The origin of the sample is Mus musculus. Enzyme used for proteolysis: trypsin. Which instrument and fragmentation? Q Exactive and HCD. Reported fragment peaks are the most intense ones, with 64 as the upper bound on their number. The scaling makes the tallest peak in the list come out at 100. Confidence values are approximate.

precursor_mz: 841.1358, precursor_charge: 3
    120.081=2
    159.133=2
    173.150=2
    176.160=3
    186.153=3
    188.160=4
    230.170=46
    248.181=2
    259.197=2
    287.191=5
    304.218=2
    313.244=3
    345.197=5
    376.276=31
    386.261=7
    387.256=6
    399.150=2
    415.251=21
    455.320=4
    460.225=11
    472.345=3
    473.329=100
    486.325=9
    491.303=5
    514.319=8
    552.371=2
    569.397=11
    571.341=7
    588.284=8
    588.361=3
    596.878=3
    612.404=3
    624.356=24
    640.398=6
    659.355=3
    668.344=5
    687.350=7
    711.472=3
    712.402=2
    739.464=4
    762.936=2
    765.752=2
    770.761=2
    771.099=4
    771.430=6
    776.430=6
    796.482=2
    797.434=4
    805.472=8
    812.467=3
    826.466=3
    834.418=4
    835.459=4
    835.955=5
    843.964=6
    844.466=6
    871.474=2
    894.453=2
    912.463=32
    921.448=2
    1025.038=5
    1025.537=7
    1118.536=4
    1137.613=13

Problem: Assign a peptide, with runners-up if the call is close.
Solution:
  (tmt)-GQVGPEDPK(tmt)GQVGPEDPK(tmt) | 99%

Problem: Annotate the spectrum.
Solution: 230.170 [intact tag]; 259.197 [a1]; 287.191 [b1]; 376.276 [y1]; 387.256 [a2]; 399.150 [int GPED]; 415.251 [b2]; 455.320 [y2-H2O]; 473.329 [y2]; 486.325 [a3]; 514.319 [b3]; 571.341 [b4]; 588.361 [y3]; 640.398 [int PK(tmt)GQ]; 712.402 [b10++]; 739.464 [int PK(tmt)GQV]; 776.430 [b11++]; 797.434 [b6]; 805.472 [y11++]; 835.459 [parent-NH3+++]; 871.474 [y6]; 894.453 [b7-H2O]; 912.463 [b7]; 1025.038 [b16++]; 1025.537 [b16++ iso1]; 1137.613 [y9-H2O]

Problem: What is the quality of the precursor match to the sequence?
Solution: The error is +2.5 ppm relative to the theoretical m/z of 841.1337.